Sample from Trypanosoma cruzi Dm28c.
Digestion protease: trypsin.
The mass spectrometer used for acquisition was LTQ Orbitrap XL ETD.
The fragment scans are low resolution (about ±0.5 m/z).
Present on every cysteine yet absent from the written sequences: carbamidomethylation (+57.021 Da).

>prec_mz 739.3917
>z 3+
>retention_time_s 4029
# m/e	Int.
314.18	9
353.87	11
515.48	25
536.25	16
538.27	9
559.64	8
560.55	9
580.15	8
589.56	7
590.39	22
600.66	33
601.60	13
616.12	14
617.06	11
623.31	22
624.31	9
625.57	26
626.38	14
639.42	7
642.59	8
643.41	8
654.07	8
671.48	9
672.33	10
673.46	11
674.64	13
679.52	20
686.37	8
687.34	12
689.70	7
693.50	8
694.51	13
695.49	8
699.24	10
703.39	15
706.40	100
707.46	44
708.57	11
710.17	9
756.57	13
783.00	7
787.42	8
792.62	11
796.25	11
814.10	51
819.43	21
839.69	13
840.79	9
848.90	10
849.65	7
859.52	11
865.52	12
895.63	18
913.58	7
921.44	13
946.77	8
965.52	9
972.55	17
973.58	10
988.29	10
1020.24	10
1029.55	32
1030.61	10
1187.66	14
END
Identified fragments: 538.27: y4 | 706.40: y6 +PA | 353.87: y6++ | 819.43: y7 +L | 1029.55: y9 +PL | 515.48: y9++ | 679.52: y12++ +ISQ | 814.10: y15++ +PDG | 314.18: b3 +IAE | 590.39: b5 +LY | 687.34: b6 +P | 859.52: b8 +DG | 972.55: b9 +I | 1187.66: b11 +SQ | 895.63: y16++ or b17-H2O++ | 707.46: y6 isotope | 973.58: b9 isotope | 1030.61: y9 isotope
Plausible peptides:
* IAELYPDGISQPLLPAEFSR, almost certain
Molecular formula: C102H158N24O31
Matched intensity: 46%
Cleavages seen: 9 of 19
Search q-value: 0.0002
Protein: Calpain-like cysteine peptidase (TCDM_09597, V5BE45)
Residues: 14-33
Order not fixed by the main ion series: I1-E3, L4-Y5, D7-G8, S10-Q11, P12-L13, P15-A16, E17-R20